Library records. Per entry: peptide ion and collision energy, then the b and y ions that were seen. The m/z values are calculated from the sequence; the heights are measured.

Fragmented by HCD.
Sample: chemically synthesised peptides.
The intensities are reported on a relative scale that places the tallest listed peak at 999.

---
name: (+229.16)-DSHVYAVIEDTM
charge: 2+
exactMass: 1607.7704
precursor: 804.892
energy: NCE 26
mass_to_charge: [150.058,251.106,345.197,366.133,451.732,495.176,501.266,557.808,569.288,608.260,622.330,668.357,679.843,707.328,730.367,831.420,902.457,1001.525,1114.609,1243.652]
rel_int: [30,100,30,40,909,80,999,330,60,110,400,180,629,40,420,130,190,270,120,30]
ion: ["y1","y2","b1","y3","b6²⁺","y4","b7²⁺","b8²⁺","b3","y5","b9²⁺","b4","b10²⁺","y6","b11²⁺","b5","b6","b7","b8","b9"]

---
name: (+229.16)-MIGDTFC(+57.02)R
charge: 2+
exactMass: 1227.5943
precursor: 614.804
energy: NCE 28
mass_to_charge: [175.119,335.150,361.211,474.295,482.218,531.316,583.266,646.343,698.293,747.391,755.314,868.398,894.459,1054.490]
rel_int: [330,30,250,130,20,30,999,909,30,150,120,180,160,70]
ion: ["y1","y2","b1","b2","y3","b3","y4","b4","y5","b5","y6","y7","b6","b7"]

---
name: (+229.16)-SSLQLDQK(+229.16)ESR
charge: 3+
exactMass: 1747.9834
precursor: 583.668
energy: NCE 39
mass_to_charge: [175.119,262.151,317.202,374.729,391.194,404.234,438.759,496.272,517.318,552.814,616.843,645.377,673.385,679.906,716.901,744.427,748.451,758.461,787.943,873.488,876.510,991.537,1001.547,1232.680]
rel_int: [240,609,100,20,30,170,999,70,300,40,60,350,50,170,110,370,20,80,280,430,50,30,20,20]
ion: ["y1","y2","b1","y4²⁺","y3","b2","y5²⁺","y6²⁺","b3","y7²⁺","y8²⁺","b4","y9²⁺","b8²⁺","y10²⁺","b9²⁺","y4","b5","b10²⁺","b6","y5","y6","b7","y8"]

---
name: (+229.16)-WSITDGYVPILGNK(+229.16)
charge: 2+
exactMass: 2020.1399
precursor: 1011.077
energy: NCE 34
mass_to_charge: [376.276,416.250,490.319,503.282,547.340,616.366,660.424,717.413,832.440,870.561,889.462,969.629,1052.525,1151.593,1189.714,1304.741,1361.730,1405.789,1474.814,1605.905]
rel_int: [260,240,120,220,340,210,210,110,509,999,90,140,420,410,340,80,100,130,80,90]
ion: ["y1","b1","y2","b2","y3","b3","y4","b4","b5","y6","b6","y7","b7","b8","y9","y10","b10","y11","b11","y13"]

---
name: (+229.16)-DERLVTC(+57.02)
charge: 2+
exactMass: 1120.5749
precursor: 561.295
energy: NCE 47
mass_to_charge: [179.048,280.096,345.197,372.216,421.750,472.274,474.240,630.341,648.350,743.425,777.392]
rel_int: [999,539,729,127,111,48,444,48,127,32,619]
ion: ["y1","y2","b1","b4²⁺","b5²⁺","b6²⁺","b2","b3","y5","b4","y6"]

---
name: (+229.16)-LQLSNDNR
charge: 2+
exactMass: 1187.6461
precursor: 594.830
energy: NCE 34
mass_to_charge: [175.119,289.162,343.254,404.189,471.313,518.232,584.397,605.264,671.429,718.348,785.472,846.406,900.499,1014.542]
rel_int: [120,999,150,10,150,10,110,40,60,40,40,100,539,50]
ion: ["y1","y2","b1","y3","b2","y4","b3","y5","b4","y6","b5","y7","b6","b7"]

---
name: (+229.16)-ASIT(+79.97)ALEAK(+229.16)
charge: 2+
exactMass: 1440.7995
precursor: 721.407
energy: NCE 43
mass_to_charge: [301.207,376.276,388.239,447.313,501.323,576.355,689.440,760.477]
rel_int: [699,809,999,589,270,320,160,170]
ion: ["b1","y1","b2","y2","b3","y3","y4","y5"]

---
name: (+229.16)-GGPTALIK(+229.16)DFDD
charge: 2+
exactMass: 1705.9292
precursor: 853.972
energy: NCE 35
mass_to_charge: [287.192,344.213,441.266,542.314,598.892,613.351,656.405,726.435,729.940,787.453,839.519,868.425,981.509,1094.593,1165.630,1363.731,1420.752]
rel_int: [280,310,20,210,280,420,999,440,120,729,270,290,160,100,80,40,50]
ion: ["b1","b2","b3","b4","b8²⁺","b5","b9²⁺","b6","b10²⁺","b11²⁺","b7","y5","y6","y7","y8","y10","y11"]

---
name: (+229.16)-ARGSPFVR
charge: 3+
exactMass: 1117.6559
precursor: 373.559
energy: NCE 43
mass_to_charge: [175.119,229.158,257.669,259.658,274.187,301.185,349.711,421.256,423.245,518.309,601.362,605.341,662.362]
rel_int: [999,130,140,60,150,340,70,290,60,240,20,40,120]
ion: ["y1","b2²⁺","b3²⁺","y4²⁺","y2","b4²⁺","b5²⁺","y3","b6²⁺","y4","b4","y5","y6"]

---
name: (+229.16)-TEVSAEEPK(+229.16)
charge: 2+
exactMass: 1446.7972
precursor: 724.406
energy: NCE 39
mass_to_charge: [331.218,376.276,460.260,473.328,559.329,602.371,646.361,717.398,731.414,802.451,846.441,889.483,975.483,988.551,1072.536,1117.594]
rel_int: [160,100,480,999,200,140,190,130,80,90,210,130,260,70,10,40]
ion: ["b1","y1","b2","y2","b3","y3","b4","b5","y4","y5","b6","y6","b7","y7","b8","y8"]

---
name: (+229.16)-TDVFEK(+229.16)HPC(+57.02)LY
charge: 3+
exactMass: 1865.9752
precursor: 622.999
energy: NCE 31
mass_to_charge: [182.081,446.245,455.196,523.786,545.313,552.249,589.845,658.374,689.308,692.382,711.376,786.916,821.424,1046.565]
rel_int: [10,80,30,10,50,210,360,999,20,20,20,10,60,10]
ion: ["y1","b2","y3","y6²⁺","b3","y4","b6²⁺","b7²⁺","y5","b4","y9²⁺","b9²⁺","b5","y6"]

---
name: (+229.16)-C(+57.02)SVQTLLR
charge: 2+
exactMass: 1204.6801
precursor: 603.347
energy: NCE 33
mass_to_charge: [175.119,288.203,390.201,401.287,477.233,502.335,576.301,630.393,704.360,729.462,805.408,816.494,918.492,1031.576]
rel_int: [999,60,300,50,190,50,280,120,370,130,819,390,709,440]
ion: ["y1","y2","b1","y3","b2","y4","b3","y5","b4","y6","b5","y7","b6","b7"]

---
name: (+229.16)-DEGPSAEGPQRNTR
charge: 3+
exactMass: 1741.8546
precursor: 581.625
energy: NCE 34
mass_to_charge: [175.119,276.167,345.197,386.215,390.210,414.725,474.240,531.261,635.318,699.840,715.346,784.879,786.383,915.426]
rel_int: [80,20,60,20,20,999,50,50,40,40,20,20,30,30]
ion: ["y1","y2","b1","y6²⁺","y3","y7²⁺","b2","b3","y12²⁺","y13²⁺","b5","b13²⁺","b6","b7"]

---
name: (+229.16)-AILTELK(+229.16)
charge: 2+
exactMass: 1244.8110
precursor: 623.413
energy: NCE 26
mass_to_charge: [301.207,376.276,414.291,489.360,527.375,618.402,628.423,719.450,757.466,832.534,870.550,945.618]
rel_int: [849,500,999,669,759,330,250,819,519,829,270,490]
ion: ["b1","y1","b2","y2","b3","y3","b4","y4","b5","y5","b6","y6"]